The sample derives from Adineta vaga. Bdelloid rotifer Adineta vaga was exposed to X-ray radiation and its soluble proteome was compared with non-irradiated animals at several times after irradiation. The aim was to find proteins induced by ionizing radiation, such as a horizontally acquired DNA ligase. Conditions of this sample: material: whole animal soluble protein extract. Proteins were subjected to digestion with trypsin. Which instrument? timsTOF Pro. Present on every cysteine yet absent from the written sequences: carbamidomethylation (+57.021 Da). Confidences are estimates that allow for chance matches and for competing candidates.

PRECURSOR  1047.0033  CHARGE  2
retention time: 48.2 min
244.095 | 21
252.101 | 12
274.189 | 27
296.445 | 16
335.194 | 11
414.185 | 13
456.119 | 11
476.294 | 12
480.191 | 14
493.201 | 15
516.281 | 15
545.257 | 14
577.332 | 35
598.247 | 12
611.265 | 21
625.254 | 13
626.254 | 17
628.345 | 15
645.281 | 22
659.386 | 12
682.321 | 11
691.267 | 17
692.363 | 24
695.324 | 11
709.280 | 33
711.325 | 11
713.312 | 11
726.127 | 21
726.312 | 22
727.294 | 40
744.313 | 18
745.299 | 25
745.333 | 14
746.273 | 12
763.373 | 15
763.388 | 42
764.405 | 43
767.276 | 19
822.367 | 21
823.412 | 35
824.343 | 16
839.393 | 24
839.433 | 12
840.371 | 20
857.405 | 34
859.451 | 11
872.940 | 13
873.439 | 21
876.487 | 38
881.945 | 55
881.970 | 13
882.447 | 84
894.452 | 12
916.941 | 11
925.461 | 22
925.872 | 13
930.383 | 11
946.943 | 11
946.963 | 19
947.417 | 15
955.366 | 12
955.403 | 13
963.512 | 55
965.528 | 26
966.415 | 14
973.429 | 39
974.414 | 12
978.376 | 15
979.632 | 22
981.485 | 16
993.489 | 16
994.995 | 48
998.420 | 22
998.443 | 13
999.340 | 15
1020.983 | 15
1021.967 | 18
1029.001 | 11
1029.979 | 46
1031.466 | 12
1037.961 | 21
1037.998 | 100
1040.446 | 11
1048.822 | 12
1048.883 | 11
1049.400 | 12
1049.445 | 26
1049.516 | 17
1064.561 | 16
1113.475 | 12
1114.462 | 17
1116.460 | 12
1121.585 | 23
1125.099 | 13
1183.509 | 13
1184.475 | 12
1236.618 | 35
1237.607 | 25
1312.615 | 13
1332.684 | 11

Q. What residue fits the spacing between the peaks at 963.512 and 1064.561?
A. The residue matching the gap of 101.049 is threonine (T), residue mass 101.048.

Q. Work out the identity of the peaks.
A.
ion	m/z
y2 +VR	274.189
y5 +TTT	577.332
y6 +D	692.363
y7 +A	763.388
y8 +I	876.487
y9 +S	963.512
y10 +T	1064.561
y11 +G	1121.585
y12 +D	1236.618
y17^2	881.945
y18^2 +S	925.461
b2 +QD	244.095
b7	744.313
b8 +I	857.405
y8-NH3	859.451
y13-NH3	1332.684
y17-H2O^2	872.940
y17-NH3^2	873.439
y18-NH3^2	916.941
b6-H2O	625.254
b7-H2O	726.312
b7-NH3	727.294
b8-H2O	839.393
b8-NH3	840.371
b9-NH3	955.403
b11-NH3	1113.475
b13-H2O	1312.615
parent-H2O^2	1037.998
y17^2 M+1	882.447

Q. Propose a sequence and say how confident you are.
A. QDSPTNTIDGTSIADTTTVR - 0.99